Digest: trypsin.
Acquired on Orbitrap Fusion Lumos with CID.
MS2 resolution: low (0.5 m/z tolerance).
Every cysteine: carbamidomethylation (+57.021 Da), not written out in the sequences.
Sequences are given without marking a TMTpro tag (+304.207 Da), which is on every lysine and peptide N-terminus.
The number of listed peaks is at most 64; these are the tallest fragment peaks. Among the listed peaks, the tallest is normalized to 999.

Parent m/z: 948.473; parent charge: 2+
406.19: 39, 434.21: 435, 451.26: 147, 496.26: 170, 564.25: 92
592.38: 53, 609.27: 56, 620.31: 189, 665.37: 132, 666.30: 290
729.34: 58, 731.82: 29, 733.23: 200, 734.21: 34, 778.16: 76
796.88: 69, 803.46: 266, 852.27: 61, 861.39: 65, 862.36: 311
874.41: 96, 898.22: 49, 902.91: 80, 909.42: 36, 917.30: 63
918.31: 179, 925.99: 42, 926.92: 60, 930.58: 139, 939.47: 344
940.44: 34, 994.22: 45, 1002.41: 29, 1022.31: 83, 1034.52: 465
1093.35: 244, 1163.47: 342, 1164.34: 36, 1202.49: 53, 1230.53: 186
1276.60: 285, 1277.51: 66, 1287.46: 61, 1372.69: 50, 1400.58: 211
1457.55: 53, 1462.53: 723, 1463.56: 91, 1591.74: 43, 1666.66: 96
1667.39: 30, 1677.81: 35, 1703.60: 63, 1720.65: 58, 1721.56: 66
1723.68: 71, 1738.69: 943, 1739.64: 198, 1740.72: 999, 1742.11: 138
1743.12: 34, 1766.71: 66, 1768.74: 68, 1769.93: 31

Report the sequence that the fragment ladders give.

Neutral mass 1894.931 Da (precursor m/z 948.473, 2+).

y ladder (C-terminus first), start = water + proton (19.018):
y(n) 496.26: +477.24 = a stretch that the mass alone does not identify
y(n) 609.27: +113.01 = L/I
y(n) 666.30: +57.03 = G
y(n) 803.46: +137.16 = H
y(n) 874.41: +70.95 = A
y(n) 1034.52: +160.11 = C(+57.02)
y(n) 1163.47: +128.95 = E
y(n) 1276.60: +113.13 = L/I
y(n) 1462.53: +185.93 = W
End of the y ladder to MH+: 433.41 = E with the terminal +304.21

b ladder as read from the N-terminus, with a proton (1.007) as the base:
b1 434.21: +433.20 = E with the terminal +304.21
b2 620.31: +186.10 = W
b3 733.23: +112.92 = L/I
b4 862.36: +129.13 = E
b5 1022.31: +159.95 = C(+57.02)
b6 1093.35: +71.04 = A
b7 1230.53: +137.18 = H
b8 1287.46: +56.93 = G
b9 1400.58: +113.12 = L/I
b10 1457.55: +56.97 = G
The gap from the last b ion to the whole peptide (MH+, less water) is 420.38, which corresponds to a stretch that the mass alone does not identify

What the steps support is EWLECAHGLG(420.38 Da); they leave the rest open. L stands for leucine or isoleucine, which have the same mass.

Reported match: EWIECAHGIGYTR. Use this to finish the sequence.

Gap 420.38 -> YTR (420.212)
Whole peptide: calculated 1894.932 Da, measured 1894.931.

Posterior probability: 99%
Fragment matches: 406.19 -> a1 | 434.21 -> b1 | 496.26 -> y4 | 609.27 -> y5 | 620.31 -> b2 | 666.30 -> y6 | 731.82 -> y12 2+ | 733.23 -> b3 | 734.21 -> b3 M+1 | 803.46 -> y7 | 862.36 -> b4 | 874.41 -> y8 | 939.47 -> parent-H2O 2+ | 1022.31 -> b5 | 1034.52 -> y9 | 1093.35 -> b6 | 1163.47 -> y10 | 1164.34 -> y10 M+1 | 1202.49 -> a7 | 1230.53 -> b7 | 1276.60 -> y11 | 1277.51 -> y11 M+1 | 1287.46 -> b8 | 1372.69 -> a9 | 1400.58 -> b9 | 1457.55 -> b10 | 1462.53 -> y12 | 1463.56 -> y12 M+1